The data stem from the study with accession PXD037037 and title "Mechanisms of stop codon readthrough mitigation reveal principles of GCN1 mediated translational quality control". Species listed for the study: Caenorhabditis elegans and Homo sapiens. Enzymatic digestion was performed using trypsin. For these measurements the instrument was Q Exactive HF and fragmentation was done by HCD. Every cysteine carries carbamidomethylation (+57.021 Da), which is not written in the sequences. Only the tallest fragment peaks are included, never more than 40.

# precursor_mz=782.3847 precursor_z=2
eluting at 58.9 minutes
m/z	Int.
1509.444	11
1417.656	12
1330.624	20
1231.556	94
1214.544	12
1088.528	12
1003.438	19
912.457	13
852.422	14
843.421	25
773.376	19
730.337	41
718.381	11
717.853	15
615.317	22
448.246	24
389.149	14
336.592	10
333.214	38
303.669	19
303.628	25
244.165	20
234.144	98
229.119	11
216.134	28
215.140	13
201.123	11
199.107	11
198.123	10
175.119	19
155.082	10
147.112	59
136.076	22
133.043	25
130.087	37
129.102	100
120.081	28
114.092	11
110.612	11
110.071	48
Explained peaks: 129.102: y1-H2O, 130.087: y1-NH3, 133.043: immonium C(cam), 147.112: y1, 201.123: int DL-CO, 215.140: a2, 216.134: y2-H2O, 229.119: int DL, 234.144: y2, 333.214: y3, 389.149: int DLC, 448.246: y4, 615.317: b5, 717.853: y12^2+, 730.337: b6, 773.376: prec-H2O^2+, 843.421: b7, 1003.438: b8, 1214.544: b10-NH3, 1231.556: b10, 1330.624: b11, 1417.656: b12
Candidate peptides:
- EIRTDDLCLDVSK (0.99)
Modified residues: only the fixed ones; Calculated monoisotopic mass: 1562.7610 Da; Error: -3.9 ppm; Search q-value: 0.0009; Neutral mass: 1562.755 Da; Order not fixed by the main ion series: I2-D5